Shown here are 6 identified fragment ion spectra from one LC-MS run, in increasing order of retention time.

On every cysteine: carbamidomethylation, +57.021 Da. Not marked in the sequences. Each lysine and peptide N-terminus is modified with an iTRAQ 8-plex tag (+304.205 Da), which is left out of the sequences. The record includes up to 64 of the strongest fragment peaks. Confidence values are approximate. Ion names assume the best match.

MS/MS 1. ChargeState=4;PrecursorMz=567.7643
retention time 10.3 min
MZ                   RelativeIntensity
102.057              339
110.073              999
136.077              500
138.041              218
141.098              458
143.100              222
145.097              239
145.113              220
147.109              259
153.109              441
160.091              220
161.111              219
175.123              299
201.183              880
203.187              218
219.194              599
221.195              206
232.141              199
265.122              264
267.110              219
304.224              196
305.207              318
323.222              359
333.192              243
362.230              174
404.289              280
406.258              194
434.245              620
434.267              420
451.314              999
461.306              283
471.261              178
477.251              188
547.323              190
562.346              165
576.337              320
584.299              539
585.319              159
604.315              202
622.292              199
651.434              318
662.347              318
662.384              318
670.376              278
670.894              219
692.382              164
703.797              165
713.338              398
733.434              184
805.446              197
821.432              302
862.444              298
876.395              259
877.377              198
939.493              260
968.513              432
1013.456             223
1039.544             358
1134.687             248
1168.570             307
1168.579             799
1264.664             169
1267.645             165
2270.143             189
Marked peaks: 232.14: y2, 333.19: y3, 584.30: y5, 713.34: y6, 876.40: y7, 1013.46: y8, 703.80: y11++, 862.44: b5, 406.26: a1, 110.07: immonium H, 136.08: immonium Y
Top candidate: ELDAEYTEHYENHTGR
Confidence in the match: 0.90
Explained intensity: 20%

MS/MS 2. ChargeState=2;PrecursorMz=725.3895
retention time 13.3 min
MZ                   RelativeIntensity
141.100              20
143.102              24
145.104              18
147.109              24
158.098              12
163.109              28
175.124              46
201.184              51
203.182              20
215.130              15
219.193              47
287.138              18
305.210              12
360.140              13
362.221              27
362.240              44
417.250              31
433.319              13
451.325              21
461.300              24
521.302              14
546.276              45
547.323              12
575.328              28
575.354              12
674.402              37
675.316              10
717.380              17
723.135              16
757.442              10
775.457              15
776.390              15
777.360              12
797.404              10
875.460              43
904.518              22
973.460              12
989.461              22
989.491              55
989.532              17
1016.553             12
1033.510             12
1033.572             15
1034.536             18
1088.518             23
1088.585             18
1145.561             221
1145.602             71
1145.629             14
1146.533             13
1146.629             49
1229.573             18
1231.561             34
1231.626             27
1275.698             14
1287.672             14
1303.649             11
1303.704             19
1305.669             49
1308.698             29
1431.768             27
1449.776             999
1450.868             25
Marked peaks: 175.12: y1, 417.25: y3, 776.39: y6, 875.46: y7, 989.49: y8, 1088.59: y9, 362.24: b1, 461.30: b2, 575.35: b3, 674.40: b4, 775.46: b5, 904.52: b6, 1033.57: b7, 1146.63: b8, 1275.70: b9, 287.14: y2-NH3, 757.44: b5-H2O, 1016.55: b7-NH3, 433.32: a2
Top candidate: GVNVTEEIER
Confidence in the match: 0.90
Explained intensity: 19%
Protein match: tRNA-dihydrouridine(47) synthase [NAD(P)(+)] (Ahy_A08g037823, A0A445BRW8)

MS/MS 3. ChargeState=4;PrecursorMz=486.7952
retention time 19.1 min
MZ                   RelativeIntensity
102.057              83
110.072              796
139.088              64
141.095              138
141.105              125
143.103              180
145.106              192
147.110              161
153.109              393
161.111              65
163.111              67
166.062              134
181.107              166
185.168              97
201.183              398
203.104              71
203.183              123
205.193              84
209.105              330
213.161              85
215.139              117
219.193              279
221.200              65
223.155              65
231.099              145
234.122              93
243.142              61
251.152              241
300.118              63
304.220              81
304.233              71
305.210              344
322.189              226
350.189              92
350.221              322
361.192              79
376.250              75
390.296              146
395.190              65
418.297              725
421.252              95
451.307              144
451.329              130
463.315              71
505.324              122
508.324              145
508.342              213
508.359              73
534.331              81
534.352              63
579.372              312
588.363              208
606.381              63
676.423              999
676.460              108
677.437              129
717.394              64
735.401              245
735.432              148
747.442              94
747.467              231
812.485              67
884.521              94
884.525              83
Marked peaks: 508.34: y2, 579.37: y3, 676.42: y4, 747.47: y5, 884.53: y6, 418.30: b1, 505.32: b2, 606.38: b3, 735.43: b4, 747.44: b12++, 588.36: b3-H2O, 390.30: a1, 322.19: internal-IHA, 350.22: internal-VIH, 102.06: immonium E, 110.07: immonium H
Top candidate: LSTEIVIHAPAGK
Confidence in the match: 0.99
Explained intensity: 43%

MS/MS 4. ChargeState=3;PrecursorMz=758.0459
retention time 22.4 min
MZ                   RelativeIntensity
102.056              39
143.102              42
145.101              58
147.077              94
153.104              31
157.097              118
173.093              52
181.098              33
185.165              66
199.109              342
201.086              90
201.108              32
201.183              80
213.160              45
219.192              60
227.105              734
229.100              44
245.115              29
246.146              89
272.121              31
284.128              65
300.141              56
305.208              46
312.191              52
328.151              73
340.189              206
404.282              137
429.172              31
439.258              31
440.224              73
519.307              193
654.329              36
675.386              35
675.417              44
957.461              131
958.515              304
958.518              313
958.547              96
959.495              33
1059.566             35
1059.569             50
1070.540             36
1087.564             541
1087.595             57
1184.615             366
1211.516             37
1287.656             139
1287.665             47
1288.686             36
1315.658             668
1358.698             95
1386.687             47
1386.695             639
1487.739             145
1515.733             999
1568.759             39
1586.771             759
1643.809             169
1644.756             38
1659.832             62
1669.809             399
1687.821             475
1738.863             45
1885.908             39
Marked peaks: 147.08: y2, 246.15: y3, 404.28: b1, 519.31: b2, 958.52: b6, 1087.56: b7, 1184.62: b8, 1315.66: b9, 1386.70: b10, 1515.73: b11, 1586.77: b12, 1687.82: b13, 957.46: b15++, 1070.54: b7-NH3, 1568.76: b12-H2O, 1669.81: b13-H2O, 1059.57: a7, 1287.67: a9, 1358.70: a10, 1487.74: a11, 1659.83: a13, 157.10: internal-VG, 173.09: internal-AT, 181.10: internal-TP-H2O, 185.17: internal-IV-CO, 199.11: internal-TP, 201.09: internal-AE, 213.16: internal-IV, 229.10: internal-PM, 328.15: internal-TPE, 340.19: internal-PEI, 440.22: internal-DRPA, 102.06: immonium E
Top candidate: VDRPADEPMAEATPEIVGA
Confidence in the match: 0.99
Explained intensity: 74%
Protein match: Small ribosomal subunit protein eS1 (Ahy_A05g024953, A0A444Z7M9)

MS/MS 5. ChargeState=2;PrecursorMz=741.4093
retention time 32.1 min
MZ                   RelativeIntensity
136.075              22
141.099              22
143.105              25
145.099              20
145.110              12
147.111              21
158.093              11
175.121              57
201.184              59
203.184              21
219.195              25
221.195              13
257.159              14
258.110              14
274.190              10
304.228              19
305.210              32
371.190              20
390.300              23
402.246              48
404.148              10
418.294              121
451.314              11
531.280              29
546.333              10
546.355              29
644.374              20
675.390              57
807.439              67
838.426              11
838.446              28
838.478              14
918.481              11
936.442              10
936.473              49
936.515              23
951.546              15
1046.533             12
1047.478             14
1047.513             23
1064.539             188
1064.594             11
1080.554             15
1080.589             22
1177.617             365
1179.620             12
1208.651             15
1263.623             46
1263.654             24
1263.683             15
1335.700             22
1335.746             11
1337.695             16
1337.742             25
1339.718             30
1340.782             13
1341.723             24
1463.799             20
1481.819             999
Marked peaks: 175.12: y1, 274.19: y2, 402.25: y3, 531.28: y4, 644.37: y5, 807.44: y6, 936.47: y7, 1064.54: y8, 418.29: b1, 546.36: b2, 675.39: b3, 838.45: b4, 951.55: b5, 1080.59: b6, 1208.65: b7, 158.09: y1-NH3, 257.16: y2-NH3, 918.48: y7-H2O, 1046.53: y8-H2O, 1047.51: y8-NH3, 390.30: a1, 1481.82: parent, 371.19: internal-LEQ, 136.08: immonium Y
Top candidate: LQEYLEQVR
Confidence in the match: 0.99
Explained intensity: 65%
Protein match: Pyrophosphate--fructose 6-phosphate 1-phosphotransferase subunit alpha (PFP-ALPHA, A0A445B0R4)

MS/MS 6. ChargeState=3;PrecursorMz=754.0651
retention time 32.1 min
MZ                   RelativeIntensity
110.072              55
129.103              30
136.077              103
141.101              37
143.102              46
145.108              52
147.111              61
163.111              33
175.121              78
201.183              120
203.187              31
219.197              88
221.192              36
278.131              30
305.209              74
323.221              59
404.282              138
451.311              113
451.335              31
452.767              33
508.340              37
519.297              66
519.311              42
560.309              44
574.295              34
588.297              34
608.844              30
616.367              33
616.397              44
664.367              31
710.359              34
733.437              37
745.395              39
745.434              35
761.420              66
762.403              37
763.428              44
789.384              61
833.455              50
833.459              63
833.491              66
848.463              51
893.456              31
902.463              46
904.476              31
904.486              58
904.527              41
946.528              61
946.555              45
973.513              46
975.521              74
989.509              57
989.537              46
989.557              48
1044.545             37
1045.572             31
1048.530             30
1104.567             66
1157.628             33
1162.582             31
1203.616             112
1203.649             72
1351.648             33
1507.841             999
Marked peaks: 175.12: y1, 560.31: y5, 789.38: y7, 902.46: y8, 973.51: y9, 1044.55: y10, 1157.63: y11, 833.46: b6
Top candidate: TGEVAAAAQLAALNDSAINR
Confidence in the match: 0.90
Explained intensity: 10%

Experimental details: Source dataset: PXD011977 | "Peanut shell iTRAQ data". The origin of the sample is Arachis hypogaea. Sample details: run type: fraction series; material: shell; extract: high-pH reversed-phase peptide fraction; itraq channels: mixed treatment conditions. The digesting enzyme was trypsin. Source instrument: TripleTOF 5600.